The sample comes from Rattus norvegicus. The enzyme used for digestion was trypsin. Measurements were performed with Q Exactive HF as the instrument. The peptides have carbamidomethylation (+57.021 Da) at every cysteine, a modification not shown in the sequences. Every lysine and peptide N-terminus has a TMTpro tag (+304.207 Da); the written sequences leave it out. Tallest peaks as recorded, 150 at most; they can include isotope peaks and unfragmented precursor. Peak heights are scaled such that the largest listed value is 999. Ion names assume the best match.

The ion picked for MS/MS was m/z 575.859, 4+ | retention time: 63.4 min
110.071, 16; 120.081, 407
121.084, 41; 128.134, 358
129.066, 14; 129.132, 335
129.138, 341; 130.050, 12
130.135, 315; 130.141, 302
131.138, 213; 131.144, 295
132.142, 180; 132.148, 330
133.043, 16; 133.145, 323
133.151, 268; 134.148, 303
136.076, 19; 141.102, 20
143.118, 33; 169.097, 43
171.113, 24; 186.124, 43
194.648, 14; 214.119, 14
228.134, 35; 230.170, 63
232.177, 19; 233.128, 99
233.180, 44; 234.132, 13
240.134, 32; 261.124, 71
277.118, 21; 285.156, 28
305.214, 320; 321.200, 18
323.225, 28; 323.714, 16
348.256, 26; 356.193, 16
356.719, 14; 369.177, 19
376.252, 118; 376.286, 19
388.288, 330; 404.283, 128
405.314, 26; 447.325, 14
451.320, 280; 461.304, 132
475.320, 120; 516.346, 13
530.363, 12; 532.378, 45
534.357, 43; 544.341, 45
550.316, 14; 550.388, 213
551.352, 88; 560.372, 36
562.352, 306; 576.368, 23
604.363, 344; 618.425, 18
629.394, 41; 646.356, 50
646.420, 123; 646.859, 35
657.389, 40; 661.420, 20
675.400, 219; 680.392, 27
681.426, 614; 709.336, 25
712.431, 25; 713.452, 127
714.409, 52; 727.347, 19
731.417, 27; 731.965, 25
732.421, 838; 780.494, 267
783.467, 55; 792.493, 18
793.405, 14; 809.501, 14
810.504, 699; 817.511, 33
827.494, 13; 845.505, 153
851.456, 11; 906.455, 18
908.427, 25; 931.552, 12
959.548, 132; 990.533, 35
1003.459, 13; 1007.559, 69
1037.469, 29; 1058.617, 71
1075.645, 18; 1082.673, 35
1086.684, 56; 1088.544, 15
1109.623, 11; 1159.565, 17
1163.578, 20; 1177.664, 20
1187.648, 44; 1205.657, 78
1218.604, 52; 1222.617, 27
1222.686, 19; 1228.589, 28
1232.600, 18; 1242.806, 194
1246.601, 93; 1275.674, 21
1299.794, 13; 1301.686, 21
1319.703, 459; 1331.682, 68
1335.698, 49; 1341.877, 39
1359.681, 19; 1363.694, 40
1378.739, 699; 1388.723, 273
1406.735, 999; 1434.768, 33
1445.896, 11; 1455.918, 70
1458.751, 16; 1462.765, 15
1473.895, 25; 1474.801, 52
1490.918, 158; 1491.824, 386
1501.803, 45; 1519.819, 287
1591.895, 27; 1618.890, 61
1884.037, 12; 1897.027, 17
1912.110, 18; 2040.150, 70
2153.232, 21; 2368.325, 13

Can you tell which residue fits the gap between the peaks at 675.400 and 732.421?
With a residue mass of 57.021, glycine (G) matches the gap of 57.021.

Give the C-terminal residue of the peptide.
Lysine, symbol K.

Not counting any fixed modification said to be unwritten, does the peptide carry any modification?
No, nothing to report.

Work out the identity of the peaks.
128.134: reporter, 129.132: reporter, 129.138: reporter, 130.135: reporter, 130.141: reporter, 131.138: reporter, 131.144: reporter, 132.142: reporter, 132.148: reporter, 133.145: reporter, 133.151: reporter, 134.148: reporter, 136.076: imm Y, 285.156: internal GLN, 305.214: intact tag, 348.256: a1, 356.193: internal AGLN, 376.252: b1, 447.325: a2, 451.320: y1, 475.320: b2, 532.378: y2-H2O, 550.388: y2, 604.363: b3, 646.420: internal NVK, 657.389: b4-H2O, 675.400: b4, 713.452: y3, 714.409: b5-H2O, 732.421: b5, 792.493: y4-H2O, 810.504: y4, 817.511: a6, 827.494: b6-H2O, 845.505: b6, 931.552: a7, 959.548: b7, 1058.617: b8, 1242.806: y5, 1341.877: y6, 1455.918: y7, 1473.895: b9-NH3, 1490.918: b9

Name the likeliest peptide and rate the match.
AVEAGLNVKPYVK (confidence 99%)

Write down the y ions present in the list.
y1, y2, y3, y4, y5, y6 and y7.

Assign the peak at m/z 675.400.
The peak at m/z 675.400 belongs to b4, i.e. the first 4 residues (AVEA), charge 1+.

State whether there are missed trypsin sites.
None.

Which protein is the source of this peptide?
Cytoplasmic aconitate hydratase (Aco1, Q63270), residues 456 to 468.